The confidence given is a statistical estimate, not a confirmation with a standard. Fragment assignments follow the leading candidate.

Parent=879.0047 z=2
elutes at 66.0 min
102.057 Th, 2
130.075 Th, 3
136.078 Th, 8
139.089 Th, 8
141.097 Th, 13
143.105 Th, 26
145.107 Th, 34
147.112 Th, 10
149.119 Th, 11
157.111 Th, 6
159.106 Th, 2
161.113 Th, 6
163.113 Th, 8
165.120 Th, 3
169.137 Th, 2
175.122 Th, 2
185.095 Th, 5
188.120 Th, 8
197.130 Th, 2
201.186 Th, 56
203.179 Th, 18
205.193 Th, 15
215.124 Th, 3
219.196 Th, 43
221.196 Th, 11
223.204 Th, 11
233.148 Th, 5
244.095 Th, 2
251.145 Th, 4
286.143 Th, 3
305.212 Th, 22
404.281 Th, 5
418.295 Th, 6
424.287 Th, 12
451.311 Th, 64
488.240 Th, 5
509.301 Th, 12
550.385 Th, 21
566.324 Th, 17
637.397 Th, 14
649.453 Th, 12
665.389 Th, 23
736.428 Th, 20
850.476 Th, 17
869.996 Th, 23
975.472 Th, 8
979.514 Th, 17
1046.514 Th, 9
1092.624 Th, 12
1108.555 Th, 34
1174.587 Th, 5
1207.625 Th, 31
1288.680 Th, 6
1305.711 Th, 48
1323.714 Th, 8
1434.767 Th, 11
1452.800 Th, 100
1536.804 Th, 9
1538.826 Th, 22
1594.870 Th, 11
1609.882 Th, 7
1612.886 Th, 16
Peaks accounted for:
mz,ion
550.385,y2 +VK[iTRAQ8plex]
649.453,y3 +V
1092.624,y7
509.301,b2 +[iTRAQ8plex]-FG
566.324,b3 +G
665.389,b4 +V
736.428,b5 +A
850.476,b6 +N
979.514,b7 +E
1108.555,b8 +E
1207.625,b9 +V
1288.680,b10-H2O
424.287,a1
637.397,a4
869.996,prec-H2O²⁺
305.212,cleaved tag
ID: [iTRAQ8plex]-FGGVANEEVVK[iTRAQ8plex]
Est. probability: 0.99
PTMs: an iTRAQ 8-plex tag on the N-terminus and an iTRAQ 8-plex tag on K11
Precursor error: -1.8 ppm
Matched intensity: 31%
Bond coverage: 8 of 10
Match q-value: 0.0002
Observed mass: 1755.995 Da
Order not fixed by the main ion series: F1-G2, V10-K11

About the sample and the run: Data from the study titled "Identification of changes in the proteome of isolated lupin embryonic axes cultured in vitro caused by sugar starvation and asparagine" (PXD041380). Organisms in this study: Lupinus albus and Lupinus mutabilis. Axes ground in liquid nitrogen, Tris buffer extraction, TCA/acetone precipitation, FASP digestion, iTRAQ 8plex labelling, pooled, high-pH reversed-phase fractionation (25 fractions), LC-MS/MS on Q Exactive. Sample conditions: material: embryonic axes; time: 96 h in vitro culture; medium: Heller medium. For digestion, trypsin was used. Mass spectrometer: Q Exactive.